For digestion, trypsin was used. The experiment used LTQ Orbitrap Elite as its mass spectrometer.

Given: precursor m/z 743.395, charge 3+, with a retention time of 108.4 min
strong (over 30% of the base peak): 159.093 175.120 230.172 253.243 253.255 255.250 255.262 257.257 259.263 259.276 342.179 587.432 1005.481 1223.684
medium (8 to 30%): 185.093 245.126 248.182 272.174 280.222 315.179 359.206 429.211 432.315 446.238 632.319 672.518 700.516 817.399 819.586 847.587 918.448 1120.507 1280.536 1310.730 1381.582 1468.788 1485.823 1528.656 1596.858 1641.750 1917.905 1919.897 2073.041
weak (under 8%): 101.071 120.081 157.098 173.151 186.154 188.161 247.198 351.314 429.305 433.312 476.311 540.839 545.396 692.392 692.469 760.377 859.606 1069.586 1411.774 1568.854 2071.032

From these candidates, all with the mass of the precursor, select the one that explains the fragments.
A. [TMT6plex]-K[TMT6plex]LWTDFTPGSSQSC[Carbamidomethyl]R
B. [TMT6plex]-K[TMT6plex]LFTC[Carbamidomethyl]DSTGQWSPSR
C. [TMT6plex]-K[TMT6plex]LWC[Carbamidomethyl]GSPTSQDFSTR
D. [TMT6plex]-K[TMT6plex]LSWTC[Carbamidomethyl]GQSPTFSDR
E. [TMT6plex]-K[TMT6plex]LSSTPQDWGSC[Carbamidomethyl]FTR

B

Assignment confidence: 99%
Fragment assignments:
immonium Q	101.071
immonium F	120.081
int(SP-CO)	157.098
immonium W	159.093
y1	175.120
int(SP)	185.093
cleaved tag	230.172
y2-NH3	245.126
y3-NH3	342.179
y3	359.206
y4-NH3	429.211
y4	446.238
b1	587.432
y5	632.319
a2	672.518
b2	700.516
y6	760.377
y7	817.399
a3	819.586
b3	847.587
y8	918.448
y9	1005.481
y10	1120.507
b6	1223.684
y11	1280.536
b7	1310.730
y12	1381.582
b8	1411.774
b9	1468.788
y13	1528.656
a10	1568.854
b10	1596.858
y14	1641.750